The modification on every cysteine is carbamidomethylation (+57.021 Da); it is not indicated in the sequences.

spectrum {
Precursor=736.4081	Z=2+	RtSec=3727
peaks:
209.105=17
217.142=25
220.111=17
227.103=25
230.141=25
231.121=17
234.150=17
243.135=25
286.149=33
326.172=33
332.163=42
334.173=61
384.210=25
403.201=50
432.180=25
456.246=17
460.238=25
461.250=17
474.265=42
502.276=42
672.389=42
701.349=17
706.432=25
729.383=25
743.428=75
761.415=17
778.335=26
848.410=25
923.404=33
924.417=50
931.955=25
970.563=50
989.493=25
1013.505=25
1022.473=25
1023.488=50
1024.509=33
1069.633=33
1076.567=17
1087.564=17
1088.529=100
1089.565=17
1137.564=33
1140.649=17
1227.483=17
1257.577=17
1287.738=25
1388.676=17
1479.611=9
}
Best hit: SPFAVGVAAPLDVTK, 90%
Modified residues: none
Theoretical neutral mass: 1470.8082 Da
Precursor error: -4.5 ppm
Cleavages seen: 6 of 14
Precursor neutral mass: 1470.802 Da
Order taken from the database: S1-P2, G6-A8, P10-K15
Interpreted peaks: 326.172: internal-PLD; 332.163: b3; 403.201: b4; 502.276: b5; 672.389: y6; 729.383: b8; 743.428: y7; 970.563: y10; 1069.633: y11; 1140.649: y12; 1287.738: y13

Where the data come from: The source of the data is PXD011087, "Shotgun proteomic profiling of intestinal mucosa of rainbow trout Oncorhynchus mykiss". This one is from Oncorhynchus mykiss. The sample: material: posterior intestinal mucosa; treatment: Yersinia ruckeri biotype 1 (CSF007-82) bath exposure; time: 3 days post exposure; extract: FASP tryptic digest. Digest: trypsin. The data come from TripleTOF 5600.